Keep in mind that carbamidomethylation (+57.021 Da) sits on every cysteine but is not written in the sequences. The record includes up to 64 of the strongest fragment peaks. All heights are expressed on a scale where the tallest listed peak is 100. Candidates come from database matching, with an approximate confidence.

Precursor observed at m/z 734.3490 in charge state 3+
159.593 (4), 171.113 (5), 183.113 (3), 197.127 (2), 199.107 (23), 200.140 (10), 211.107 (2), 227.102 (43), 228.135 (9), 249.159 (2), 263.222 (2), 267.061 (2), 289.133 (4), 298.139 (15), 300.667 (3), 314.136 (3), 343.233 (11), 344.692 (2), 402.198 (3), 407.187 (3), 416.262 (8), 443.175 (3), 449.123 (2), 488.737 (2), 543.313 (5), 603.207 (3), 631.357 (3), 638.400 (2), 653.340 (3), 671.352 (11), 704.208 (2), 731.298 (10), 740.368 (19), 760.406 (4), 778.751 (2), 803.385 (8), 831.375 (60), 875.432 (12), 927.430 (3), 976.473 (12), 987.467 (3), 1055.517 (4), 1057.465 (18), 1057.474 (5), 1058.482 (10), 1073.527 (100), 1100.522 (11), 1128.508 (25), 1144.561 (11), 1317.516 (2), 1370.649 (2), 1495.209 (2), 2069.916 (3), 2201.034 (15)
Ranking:
* NLREGTCPEAPTDECKPVK (0.99)
Modified residues: only the fixed ones; Elemental formula: C90H149N27O33S2; Monoisotopic mass: 2200.0253 Da; Mass error: -0.0 ppm; Intensity explained: 79%; Bonds covered: 10 of 18; Protein match: Serotransferrin (TF, P02787); Position in protein: 344-362; Organism: Homo sapiens; Precursor neutral mass: 2200.025 Da; Stretches of unproven order: N1-L2, R3-T6, P8-E9, C15-K16, P17-K19
Interpreted peaks:
343.233,y(3)
631.357,y(5)
760.406,y(6)
875.432,y(7)
976.473,y(8)
488.737,y(8)^2
1073.527,y(9)
1144.561,y(10)
1370.649,y(12)
987.467,y(17)^2
228.135,b(2)
671.352,b(6)
831.375,b(7)
1057.474,b(9)
1128.508,b(10)
1055.517,y(9)-18
211.107,b(2)-17
653.340,b(6)-18
407.187,b(7)-18^2
200.140,a(2)
803.385,a(7)
2201.034,precursor
171.113,int. PT-28
197.127,int. PV
199.107,int. PT
227.102,int. PE
289.133,int. CK
298.139,int. PEA
314.136,int. PTD
443.175,int. PTDE
603.207,int. PTDEC
731.298,int. PTDECK

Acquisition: Source species: Homo sapiens. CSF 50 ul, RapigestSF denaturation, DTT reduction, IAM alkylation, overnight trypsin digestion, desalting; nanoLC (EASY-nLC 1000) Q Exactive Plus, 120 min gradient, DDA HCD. Experimental condition: material: cerebrospinal fluid. Cleavage enzyme: trypsin. These are deconvoluted peaks, so an ion of higher charge, the precursor included, can appear at its 1+ m/z.